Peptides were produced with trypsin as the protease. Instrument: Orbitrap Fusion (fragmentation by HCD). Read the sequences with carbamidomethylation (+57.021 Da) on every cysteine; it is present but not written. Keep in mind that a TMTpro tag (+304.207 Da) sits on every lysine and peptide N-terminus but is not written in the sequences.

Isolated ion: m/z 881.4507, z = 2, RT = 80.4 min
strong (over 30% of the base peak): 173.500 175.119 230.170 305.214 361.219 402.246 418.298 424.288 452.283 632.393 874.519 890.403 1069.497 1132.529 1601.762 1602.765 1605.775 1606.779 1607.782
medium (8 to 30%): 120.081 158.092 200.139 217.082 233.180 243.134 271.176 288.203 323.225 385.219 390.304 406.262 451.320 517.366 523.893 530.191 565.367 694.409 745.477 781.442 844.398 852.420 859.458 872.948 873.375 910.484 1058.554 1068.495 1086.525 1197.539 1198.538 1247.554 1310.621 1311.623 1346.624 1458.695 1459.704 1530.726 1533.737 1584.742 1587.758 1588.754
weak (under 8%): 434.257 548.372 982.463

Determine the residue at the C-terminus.
Residue: arginine (R).

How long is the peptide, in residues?
Its length is 12 residues.

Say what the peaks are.
  175.119 y1
  452.283 b1
  305.214 whole tag
  424.288 a1
  402.246 y3
  694.409 b3
  910.484 b5
  852.420 y7
  120.081 F immonium
  1068.495 y9
  565.367 b2
  385.219 y3-NH3
  1310.621 y11
  288.203 y2
  158.092 y1-NH3
  1197.539 y10
  271.176 y2-NH3
  781.442 b4

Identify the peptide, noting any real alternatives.
FLESEFSSENLR
How sure: secure

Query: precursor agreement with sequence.
The theoretical value, m/z 881.4526, yields a relative error of -2.1 ppm.

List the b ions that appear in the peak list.
b1, b2, b3, b4 and b5.

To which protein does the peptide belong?
Regulator of G-protein signaling 7 (Rgs7, P49803), residues 350 to 361 (not unique: other genes encoding it, 1).